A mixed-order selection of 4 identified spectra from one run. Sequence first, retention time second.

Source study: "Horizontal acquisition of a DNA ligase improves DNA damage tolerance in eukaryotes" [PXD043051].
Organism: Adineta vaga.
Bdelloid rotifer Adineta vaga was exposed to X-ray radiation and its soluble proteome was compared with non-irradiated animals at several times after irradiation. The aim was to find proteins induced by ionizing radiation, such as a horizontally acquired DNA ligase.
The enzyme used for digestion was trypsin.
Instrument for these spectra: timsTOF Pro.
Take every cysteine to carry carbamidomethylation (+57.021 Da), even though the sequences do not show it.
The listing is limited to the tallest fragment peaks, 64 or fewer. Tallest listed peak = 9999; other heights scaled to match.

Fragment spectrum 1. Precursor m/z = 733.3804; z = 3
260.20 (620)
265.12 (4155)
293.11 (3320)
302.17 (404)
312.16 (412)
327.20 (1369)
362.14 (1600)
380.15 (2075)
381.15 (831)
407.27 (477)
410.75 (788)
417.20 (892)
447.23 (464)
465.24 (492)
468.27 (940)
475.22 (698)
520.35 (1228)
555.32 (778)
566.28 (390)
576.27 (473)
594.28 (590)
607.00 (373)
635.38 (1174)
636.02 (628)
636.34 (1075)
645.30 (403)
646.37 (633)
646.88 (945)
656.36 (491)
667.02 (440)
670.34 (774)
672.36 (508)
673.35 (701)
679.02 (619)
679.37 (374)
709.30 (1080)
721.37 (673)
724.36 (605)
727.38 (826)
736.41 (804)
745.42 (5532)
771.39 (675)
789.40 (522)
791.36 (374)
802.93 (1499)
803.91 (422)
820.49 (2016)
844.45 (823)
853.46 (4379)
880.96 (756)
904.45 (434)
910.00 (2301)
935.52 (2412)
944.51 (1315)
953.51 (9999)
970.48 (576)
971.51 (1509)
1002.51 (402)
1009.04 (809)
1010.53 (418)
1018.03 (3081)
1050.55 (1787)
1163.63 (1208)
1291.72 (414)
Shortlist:
1) YESLTDPTKLDN[Deamidated]GKDLFIK (confidence 0.99)
Fragment ions: {"260.20": "y2", "265.12": "a2", "293.11": "b2", "302.17": "internal SLT", "327.20": "internal PTK", "362.14": "b3-H2O", "380.15": "b3", "407.27": "y3", "410.75": "y7++", "417.20": "internal SLTD", "468.27": "y8++", "475.22": "b4-H2O", "520.35": "y4", "555.32": "internal PTKLD", "566.28": "b10-NH3++", "576.27": "b5-H2O", "594.28": "b5", "607.00": "y16+++", "635.38": "y5", "646.37": "y11++", "646.88": "y11++ isotope", "670.34": "internal PTKLDN[Deamidated]", "679.02": "y18+++", "709.30": "b6", "727.38": "precursor-H2O+++", "736.41": "y13-H2O++", "745.42": "y13++", "802.93": "y14++", "820.49": "y7", "844.45": "y15-H2O++", "853.46": "y15++", "910.00": "y16++", "935.52": "y8", "944.51": "y17-H2O++", "953.51": "y17++", "1009.04": "y18-H2O++", "1018.03": "y18++", "1050.55": "y9", "1163.63": "y10", "1291.72": "y11"}
RT (min): 63.3

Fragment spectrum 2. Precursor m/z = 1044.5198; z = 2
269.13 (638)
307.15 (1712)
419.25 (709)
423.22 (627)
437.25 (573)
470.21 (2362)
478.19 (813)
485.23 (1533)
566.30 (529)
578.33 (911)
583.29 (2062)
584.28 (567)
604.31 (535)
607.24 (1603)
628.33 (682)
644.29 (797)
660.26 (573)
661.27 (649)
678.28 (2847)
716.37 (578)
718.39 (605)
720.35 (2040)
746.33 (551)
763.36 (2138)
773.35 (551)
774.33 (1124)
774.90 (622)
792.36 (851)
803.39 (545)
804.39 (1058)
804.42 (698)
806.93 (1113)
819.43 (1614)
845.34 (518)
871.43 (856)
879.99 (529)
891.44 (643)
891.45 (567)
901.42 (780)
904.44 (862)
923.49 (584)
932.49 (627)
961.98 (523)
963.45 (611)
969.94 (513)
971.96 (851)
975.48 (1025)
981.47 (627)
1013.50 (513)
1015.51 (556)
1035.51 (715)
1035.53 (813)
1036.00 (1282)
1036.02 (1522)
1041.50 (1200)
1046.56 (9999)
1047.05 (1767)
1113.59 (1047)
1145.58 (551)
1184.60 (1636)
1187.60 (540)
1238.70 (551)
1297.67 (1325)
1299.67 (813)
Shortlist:
1) FSNEQ[Deamidated]ALLHDLVHIYCK (confidence 0.90)
2) FSN[Deamidated]EQALLHDLVHIYCK (confidence 0.10)
The site of the modification is ambiguous.
Fragment ions for the leading candidate: {"307.15": "y2", "470.21": "y3", "478.19": "b4", "583.29": "y4", "584.28": "y9-NH3++", "607.24": "b5", "660.26": "b6-H2O", "678.28": "b6", "720.35": "y5", "773.35": "b7-H2O", "774.33": "b7-NH3", "819.43": "y6", "891.45": "b15++", "904.44": "b8", "932.49": "y7", "961.98": "y16-H2O++", "1013.50": "a9", "1035.51": "precursor-H2O++", "1036.00": "precursor-NH3++", "1036.02": "precursor-H2O++ isotope", "1041.50": "b9", "1184.60": "y9", "1297.67": "y10"}
RT (min): 74.1

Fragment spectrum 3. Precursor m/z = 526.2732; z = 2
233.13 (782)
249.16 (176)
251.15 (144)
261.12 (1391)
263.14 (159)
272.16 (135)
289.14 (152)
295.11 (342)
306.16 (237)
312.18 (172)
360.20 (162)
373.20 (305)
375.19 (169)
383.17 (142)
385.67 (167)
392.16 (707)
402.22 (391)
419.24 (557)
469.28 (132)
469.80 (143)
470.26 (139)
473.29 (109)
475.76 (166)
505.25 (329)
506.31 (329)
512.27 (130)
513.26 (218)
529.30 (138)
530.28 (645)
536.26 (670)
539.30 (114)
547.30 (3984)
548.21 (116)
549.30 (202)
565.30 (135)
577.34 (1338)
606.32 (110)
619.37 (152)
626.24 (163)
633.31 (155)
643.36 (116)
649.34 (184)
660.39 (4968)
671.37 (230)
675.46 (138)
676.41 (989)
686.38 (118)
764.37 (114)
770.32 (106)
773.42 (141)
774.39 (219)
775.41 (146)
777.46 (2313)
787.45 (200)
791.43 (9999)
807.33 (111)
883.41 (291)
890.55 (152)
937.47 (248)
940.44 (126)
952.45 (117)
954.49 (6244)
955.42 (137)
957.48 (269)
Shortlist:
1) PYMIQIMR (confidence 0.99)
Fragment ions: {"233.13": "a2", "261.12": "b2", "289.14": "y2-NH3", "295.11": "internal YM", "306.16": "y2", "392.16": "b3", "402.22": "y3-NH3", "419.24": "y3", "505.25": "b4", "529.30": "y4-H2O", "530.28": "y4-NH3", "536.26": "internal YMIQ", "547.30": "y4", "633.31": "b5", "643.36": "y5-NH3", "660.39": "y5", "774.39": "y6-NH3", "791.43": "y6", "937.47": "y7-NH3", "954.49": "y7"}
RT (min): 67.3

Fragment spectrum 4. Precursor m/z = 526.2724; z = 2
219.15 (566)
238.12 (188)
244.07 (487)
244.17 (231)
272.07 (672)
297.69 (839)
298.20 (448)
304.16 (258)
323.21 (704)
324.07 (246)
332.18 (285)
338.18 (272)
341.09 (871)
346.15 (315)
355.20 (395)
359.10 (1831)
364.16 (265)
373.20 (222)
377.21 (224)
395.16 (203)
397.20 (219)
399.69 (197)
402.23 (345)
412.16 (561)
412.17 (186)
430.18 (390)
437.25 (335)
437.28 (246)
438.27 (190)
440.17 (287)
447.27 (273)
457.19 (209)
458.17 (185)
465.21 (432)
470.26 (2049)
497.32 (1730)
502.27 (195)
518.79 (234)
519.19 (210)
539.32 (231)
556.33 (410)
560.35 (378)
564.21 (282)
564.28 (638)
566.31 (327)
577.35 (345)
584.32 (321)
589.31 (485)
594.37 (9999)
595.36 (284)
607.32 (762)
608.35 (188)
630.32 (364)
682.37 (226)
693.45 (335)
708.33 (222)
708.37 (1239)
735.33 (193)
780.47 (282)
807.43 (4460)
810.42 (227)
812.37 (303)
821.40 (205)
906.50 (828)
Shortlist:
1) CQ[Ammonia-loss]SVPPKPR (confidence 0.90)
Fragment ions: {"244.07": "a2", "272.07": "b2", "297.69": "y5++", "323.21": "internal PPK", "341.09": "b3-H2O", "359.10": "b3", "430.18": "a4", "437.25": "y8-H2O++", "458.17": "b4", "497.32": "y4", "577.35": "y5-NH3", "594.37": "y5", "693.45": "y6", "780.47": "y7"}
RT (min): 17.0